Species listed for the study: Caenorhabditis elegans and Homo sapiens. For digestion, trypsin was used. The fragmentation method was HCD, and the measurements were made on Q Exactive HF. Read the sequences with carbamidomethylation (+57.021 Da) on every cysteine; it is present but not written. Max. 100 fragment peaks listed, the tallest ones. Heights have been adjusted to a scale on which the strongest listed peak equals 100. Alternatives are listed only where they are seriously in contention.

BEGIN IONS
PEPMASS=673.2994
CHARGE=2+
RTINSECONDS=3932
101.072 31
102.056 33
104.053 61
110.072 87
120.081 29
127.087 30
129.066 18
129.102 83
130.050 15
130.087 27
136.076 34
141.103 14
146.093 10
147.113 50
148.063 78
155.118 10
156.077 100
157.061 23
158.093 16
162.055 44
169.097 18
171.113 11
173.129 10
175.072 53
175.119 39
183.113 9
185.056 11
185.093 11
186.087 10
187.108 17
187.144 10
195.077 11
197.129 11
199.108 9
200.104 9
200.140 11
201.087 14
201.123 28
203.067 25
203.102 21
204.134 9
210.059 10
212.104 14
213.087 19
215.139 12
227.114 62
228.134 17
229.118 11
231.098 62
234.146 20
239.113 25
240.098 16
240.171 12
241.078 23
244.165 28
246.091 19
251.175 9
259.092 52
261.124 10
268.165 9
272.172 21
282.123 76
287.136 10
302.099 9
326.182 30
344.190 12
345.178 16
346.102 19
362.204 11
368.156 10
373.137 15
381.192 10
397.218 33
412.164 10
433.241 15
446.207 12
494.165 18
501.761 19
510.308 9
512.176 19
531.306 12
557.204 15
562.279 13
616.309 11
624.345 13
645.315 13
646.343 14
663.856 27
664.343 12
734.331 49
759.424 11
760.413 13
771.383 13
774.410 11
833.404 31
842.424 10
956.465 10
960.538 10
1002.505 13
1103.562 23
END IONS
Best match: EEMNAM[Oxidation]NLAVAH
Assignment confidence: almost certain
Elemental formula: C54H88N16O20S2
Share of listed intensity explained: 28%
Backbone bonds with an ion: 10 of 11
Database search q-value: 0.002
Species: Caenorhabditis elegans
Observed mass: 1344.584 Da
Assignments: y1 at 156.077, immonium H at 110.072, a2 at 231.098, y2 at 227.114, immonium M at 104.053, b2 at 259.092, y4 at 397.218, a1 at 102.056, y3 at 326.182, b2-H2O at 241.078, b5-H2O at 557.204, y6 at 624.345, y7 at 771.383, internal AM[Oxidation]NL at 446.207, y8 at 842.424, y9 at 956.465, y5 at 510.308